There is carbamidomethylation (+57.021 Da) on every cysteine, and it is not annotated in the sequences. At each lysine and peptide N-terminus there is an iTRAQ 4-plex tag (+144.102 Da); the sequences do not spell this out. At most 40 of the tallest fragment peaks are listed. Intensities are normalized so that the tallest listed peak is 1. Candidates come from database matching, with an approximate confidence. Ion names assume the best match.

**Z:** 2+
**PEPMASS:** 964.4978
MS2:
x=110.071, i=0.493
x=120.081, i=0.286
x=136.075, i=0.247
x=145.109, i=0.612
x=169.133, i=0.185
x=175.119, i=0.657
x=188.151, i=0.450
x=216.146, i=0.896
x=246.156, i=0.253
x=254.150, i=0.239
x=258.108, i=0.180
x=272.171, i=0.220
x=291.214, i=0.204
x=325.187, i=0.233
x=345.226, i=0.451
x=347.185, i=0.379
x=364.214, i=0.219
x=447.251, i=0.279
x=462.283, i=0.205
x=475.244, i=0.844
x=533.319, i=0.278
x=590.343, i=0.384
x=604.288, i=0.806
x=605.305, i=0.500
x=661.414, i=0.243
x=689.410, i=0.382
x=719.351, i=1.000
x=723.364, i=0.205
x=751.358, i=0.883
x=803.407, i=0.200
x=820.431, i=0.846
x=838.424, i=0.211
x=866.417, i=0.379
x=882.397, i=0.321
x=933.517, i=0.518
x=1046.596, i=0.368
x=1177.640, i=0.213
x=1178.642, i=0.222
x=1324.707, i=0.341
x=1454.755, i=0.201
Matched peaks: 216.146 -> b1 | 751.358 -> b5 | 820.431 -> y8 | 475.244 -> b3 | 604.288 -> b4 | 175.119 -> y1 | 145.109 -> whole tag | 933.517 -> y9 | 188.151 -> a1 | 347.185 -> b2 | 1046.596 -> y10 | 1324.707 -> y12 | 882.397 -> b6 | 120.081 -> immonium F | 447.251 -> a3 | 254.150 -> internal-PVG | 325.187 -> internal-PVGA | 1178.642 -> y11 isotope | 1177.640 -> y11 | 723.364 -> a5 | 803.407 -> y8-NH3 | 258.108 -> internal-QE
Call: AMQEFMILPVGASSFR
Reliability: confident, 99%
Molecular formula: C84[13C]3H138N21[15N]O23S2; Precursor mass error: -0.4 ppm; Share of listed intensity explained: 62%; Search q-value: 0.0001; Precursor neutral mass: 1926.981 Da; Termini: one end was not made by the enzyme; Residues the ladder does not order: P9-F15

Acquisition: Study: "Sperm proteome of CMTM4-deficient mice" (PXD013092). Material from Mus musculus was analysed. The proteins were cleaved with trypsin. For these measurements the instrument was Q Exactive.